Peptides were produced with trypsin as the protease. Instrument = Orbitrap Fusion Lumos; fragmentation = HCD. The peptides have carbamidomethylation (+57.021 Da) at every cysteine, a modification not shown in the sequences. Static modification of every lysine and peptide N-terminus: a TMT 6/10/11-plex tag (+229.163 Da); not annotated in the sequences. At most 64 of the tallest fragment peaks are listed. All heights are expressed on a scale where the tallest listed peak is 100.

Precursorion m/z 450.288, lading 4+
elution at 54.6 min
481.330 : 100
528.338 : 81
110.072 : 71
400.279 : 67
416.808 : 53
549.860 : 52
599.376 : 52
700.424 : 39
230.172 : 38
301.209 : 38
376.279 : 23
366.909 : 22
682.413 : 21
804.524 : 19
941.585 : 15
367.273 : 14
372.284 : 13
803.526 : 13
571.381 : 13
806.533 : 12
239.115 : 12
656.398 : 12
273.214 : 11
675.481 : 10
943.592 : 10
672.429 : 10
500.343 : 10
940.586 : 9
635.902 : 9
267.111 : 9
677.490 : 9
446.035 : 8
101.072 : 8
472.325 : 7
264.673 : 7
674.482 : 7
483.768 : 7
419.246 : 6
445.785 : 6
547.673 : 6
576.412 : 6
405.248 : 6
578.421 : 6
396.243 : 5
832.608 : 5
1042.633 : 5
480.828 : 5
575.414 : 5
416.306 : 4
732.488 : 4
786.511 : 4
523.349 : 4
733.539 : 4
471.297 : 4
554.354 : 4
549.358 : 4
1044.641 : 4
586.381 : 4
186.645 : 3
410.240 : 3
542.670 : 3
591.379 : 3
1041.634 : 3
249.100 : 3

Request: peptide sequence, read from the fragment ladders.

Precursor (4+) at m/z 450.288: neutral mass 1797.123 Da.

y series | from C-terminus | start H2O + H+ (19.018):
y1 376.279: +357.261 = K(+229.16)
y2 733.539: +357.260 = K(+229.16)
y3 832.608: +99.069 = V
What is left from the last y ion to MH+: 965.52 = a gap that this step does not resolve

b ions: N-terminus first, starting mass one proton (1.007):
b1 301.209: +300.202 = A with the terminal +229.16
b2 400.279: +99.070 = V
b3 528.338: +128.059 = Q
b4 599.376: +71.038 = A
b5 700.424: +101.048 = T

Between the cleavages of b 700.424 and y 832.608, by the precursor mass: 266.11 = a gap that may be E + H (this step gives no order)

Together the steps give AVQAT(266.11 Da)VKK, with each open stretch written as its mass.

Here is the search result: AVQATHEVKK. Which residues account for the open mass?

Gap 266.11 -> HE (266.102)
Calculated mass 1797.108 Da; observed 1797.123 Da.

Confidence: almost certain
Labelled peaks:
- imm Q, 101.072
- imm H, 110.072
- intact tag, 230.172
- internal-TH, 239.115
- internal-HE-H2O, 249.100
- internal-HE, 267.111
- a1, 273.214
- b1, 301.209
- y5^3, 366.909
- y2^2, 367.273
- a2, 372.284
- y1, 376.279
- b2, 400.279
- b6-H2O^2, 410.240
- y3^2, 416.808
- b6^2, 419.246
- precursor-H2O^4, 445.785
- precursor-NH3^4, 446.035
- y4-H2O^2, 472.325
- y4^2, 481.330
- b7^2, 483.768
- a3, 500.343
- b3, 528.338
- y5^2, 549.860
- a4, 571.381
- internal-EVK, 586.381
- y6-H2O^2, 591.379
- b4, 599.376
- y7^2, 635.902
- a5, 672.429
- b5-H2O, 682.413
- b5, 700.424
- y2, 733.539
- y3, 832.608